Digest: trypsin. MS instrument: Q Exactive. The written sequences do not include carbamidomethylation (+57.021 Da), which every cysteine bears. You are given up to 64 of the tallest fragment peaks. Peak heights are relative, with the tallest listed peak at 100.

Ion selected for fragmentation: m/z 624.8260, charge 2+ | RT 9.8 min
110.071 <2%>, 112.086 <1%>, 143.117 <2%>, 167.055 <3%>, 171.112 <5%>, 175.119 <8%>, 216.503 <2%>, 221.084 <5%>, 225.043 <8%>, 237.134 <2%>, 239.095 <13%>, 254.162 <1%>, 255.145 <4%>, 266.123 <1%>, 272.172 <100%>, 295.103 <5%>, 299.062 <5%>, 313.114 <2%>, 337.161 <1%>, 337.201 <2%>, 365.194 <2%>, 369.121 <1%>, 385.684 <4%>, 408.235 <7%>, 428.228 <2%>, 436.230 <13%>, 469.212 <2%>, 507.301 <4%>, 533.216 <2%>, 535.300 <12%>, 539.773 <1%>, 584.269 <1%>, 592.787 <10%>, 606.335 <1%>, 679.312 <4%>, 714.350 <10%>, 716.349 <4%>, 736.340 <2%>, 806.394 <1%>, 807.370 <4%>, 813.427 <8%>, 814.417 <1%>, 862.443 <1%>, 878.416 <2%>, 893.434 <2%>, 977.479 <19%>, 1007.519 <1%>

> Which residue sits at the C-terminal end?
That is arginine (R).

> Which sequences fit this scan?
VAAGHVAQQDPR (99%)

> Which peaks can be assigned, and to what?
110.07 Imm-H | 112.09 Imm-R-NH3 | 143.12 a2 | 171.11 b2 | 175.12 y1 | 237.13 int. HV | 254.16 y2-H2O | 255.15 y2-NH3 | 266.12 int. AGH | 272.17 y2 | 337.16 int. AAGH | 365.19 int. AGHV | 408.24 a5 | 436.23 b5 | 507.30 a6 | 535.30 b6 | 539.77 y10 2+ | 606.34 b7 | 714.35 y6 | 813.43 y7 | 862.44 b9 | 977.48 b10

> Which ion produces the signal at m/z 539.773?
m/z 539.773 is due to y10 2+, that is, the last 10 residues (AGHVAQQDPR), charge 2+.

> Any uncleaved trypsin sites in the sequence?
No missed sites.